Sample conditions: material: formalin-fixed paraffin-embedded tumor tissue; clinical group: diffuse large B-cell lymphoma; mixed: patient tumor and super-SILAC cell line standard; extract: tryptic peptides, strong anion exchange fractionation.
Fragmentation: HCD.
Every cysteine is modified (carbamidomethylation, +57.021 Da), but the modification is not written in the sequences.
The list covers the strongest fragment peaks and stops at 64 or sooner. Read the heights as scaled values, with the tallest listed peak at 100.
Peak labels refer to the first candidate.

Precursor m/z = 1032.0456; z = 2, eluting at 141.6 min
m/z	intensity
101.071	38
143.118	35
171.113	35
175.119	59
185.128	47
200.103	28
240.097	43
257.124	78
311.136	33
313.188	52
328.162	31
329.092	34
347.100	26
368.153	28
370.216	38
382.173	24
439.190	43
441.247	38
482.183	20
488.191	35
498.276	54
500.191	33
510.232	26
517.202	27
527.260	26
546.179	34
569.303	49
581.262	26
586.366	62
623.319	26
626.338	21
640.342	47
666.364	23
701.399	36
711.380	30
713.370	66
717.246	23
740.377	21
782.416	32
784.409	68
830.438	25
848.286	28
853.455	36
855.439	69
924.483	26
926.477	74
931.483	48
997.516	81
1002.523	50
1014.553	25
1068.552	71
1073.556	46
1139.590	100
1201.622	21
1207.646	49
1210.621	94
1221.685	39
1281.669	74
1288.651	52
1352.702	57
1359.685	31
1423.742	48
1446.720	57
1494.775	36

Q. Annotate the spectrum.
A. 200.10 (b2), 370.22 (int. RAAA), 498.28 (b5), 569.30 (b14 2+), 623.32 (b7-NH3), 640.34 (b7), 711.38 (b8), 782.42 (b9), 784.41 (y9), 853.46 (b10), 855.44 (y10), 924.48 (b11), 926.48 (y11), 997.52 (y12), 1068.55 (y13), 1139.59 (y14), 1210.62 (y15), 1281.67 (y16), 1352.70 (y17), 1423.74 (y18), 1494.78 (y19)

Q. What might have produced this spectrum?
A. AQRAAAAAAAAAAAAASVGGTIPGP
Estimated confidence: 0.90
Runners-up: none

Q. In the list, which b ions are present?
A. b2, b5, b7, b8, b9, b10, b11 and b14.

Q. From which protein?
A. Putative Polycomb group protein ASXL2 (ASXL2, Q76L83), residues 669 to 693.

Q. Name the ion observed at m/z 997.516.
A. Identity of m/z 997.516: y12 - the last 12 residues (AAASVGGTIPGP), charge 1+.

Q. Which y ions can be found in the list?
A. y9, y10, y11, y12, y13, y14, y15, y16, y17, y18 and y19.